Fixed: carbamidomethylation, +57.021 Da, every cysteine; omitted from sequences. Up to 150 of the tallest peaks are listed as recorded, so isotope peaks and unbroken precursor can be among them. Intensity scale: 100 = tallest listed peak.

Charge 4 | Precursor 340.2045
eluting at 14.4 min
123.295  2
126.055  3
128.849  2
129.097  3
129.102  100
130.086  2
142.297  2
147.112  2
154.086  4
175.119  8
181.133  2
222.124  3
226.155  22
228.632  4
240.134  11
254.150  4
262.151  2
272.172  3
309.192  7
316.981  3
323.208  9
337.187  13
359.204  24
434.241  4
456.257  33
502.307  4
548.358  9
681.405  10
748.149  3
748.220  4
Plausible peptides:
* EKPPPKPKPPSR 0.99
Mods: none
Formula: C62H104N18O16
Error: +0.8 ppm
Bonds covered: 6 of 11
Fragment matches: 175.119 (y1) | 262.151 (y2) | 359.204 (y3) | 456.257 (y4) | 228.632 (y4++) | 681.405 (y6) | 502.307 (y9++) | 240.134 (b2-H2O) | 337.187 (b3-H2O) | 434.241 (b4-H2O) | 323.208 (internal-KPP) | 548.358 (internal-PPKPK)

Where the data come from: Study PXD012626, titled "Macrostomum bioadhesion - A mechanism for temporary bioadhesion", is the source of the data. The sample was prepared from Macrostomum lignano. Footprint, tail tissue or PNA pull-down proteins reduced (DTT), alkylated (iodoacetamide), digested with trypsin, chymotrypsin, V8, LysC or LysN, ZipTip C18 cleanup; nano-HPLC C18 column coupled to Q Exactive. Protease for the digest: trypsin. The peptide ions were fragmented by HCD; the mass spectrometer was Q Exactive.